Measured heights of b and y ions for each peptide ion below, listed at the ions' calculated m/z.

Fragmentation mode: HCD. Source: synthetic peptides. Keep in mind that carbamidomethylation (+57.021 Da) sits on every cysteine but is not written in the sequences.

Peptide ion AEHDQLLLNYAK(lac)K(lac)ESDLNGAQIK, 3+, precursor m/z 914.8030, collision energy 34
147.113 20 y1
201.087 2 b2
260.197 20 y2
338.146 9 b3
347.661 1 b6(2+)
372.224 3 y7(2+)
388.255 21 y3
404.203 3 b7(2+)
453.173 15 b4
459.293 13 y4
460.745 3 b8(2+)
516.314 41 y5
517.767 6 b9(2+)
581.231 36 b5
599.299 15 b10(2+)
630.357 43 y6
637.833 5 y11(2+)
694.315 78 b6
734.875 3 b12(2+)
737.891 7 y12(2+)
743.441 38 y7
807.400 95 b7
858.468 27 y8
920.484 60 b8
945.500 86 y9
1034.526 64 b9
1074.543 100 y10
1197.590 39 b10
1268.627 51 b11
1274.659 73 y11
1468.743 27 b12
1474.775 32 y12
1545.812 12 y13
1668.859 2 b13
1708.875 2 y14

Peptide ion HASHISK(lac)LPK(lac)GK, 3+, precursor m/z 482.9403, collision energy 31
147.113 100 y1
204.134 16 y2
209.103 22 b2
251.155 12 y4(2+)
273.643 4 b5(2+)
307.697 1 y5(2+)
317.159 16 b6(2+)
404.250 9 y3
407.755 1 y6(2+)
417.217 40 b7(2+)
433.194 43 b4
451.271 5 y7(2+)
473.759 20 b8(2+)
501.303 93 y4
522.285 5 b9(2+)
546.278 17 b5
614.387 15 y5
633.310 4 b6
655.377 3 y11(2+)
814.503 9 y6
833.426 15 b7
901.535 20 y7
946.510 5 b8
1014.619 3 y8

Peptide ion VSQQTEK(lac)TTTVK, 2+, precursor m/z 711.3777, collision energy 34
147.113 39 y1
187.108 19 b2
246.181 8 y2
347.229 24 y3
448.277 27 y4
549.324 33 y5
749.440 41 y6
878.483 40 y7
979.531 100 y8
1107.589 54 y9

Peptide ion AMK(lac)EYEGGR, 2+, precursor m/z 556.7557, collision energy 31
175.119 14 y1
203.085 17 b2
232.140 4 y2
289.162 33 y3
291.138 1 y5(2+)
403.201 27 b3
418.204 21 y4
455.717 34 y7(2+)
521.237 11 y8(2+)
532.244 3 b4
581.268 77 y5
710.310 100 y6
824.349 1 b6
910.427 87 y7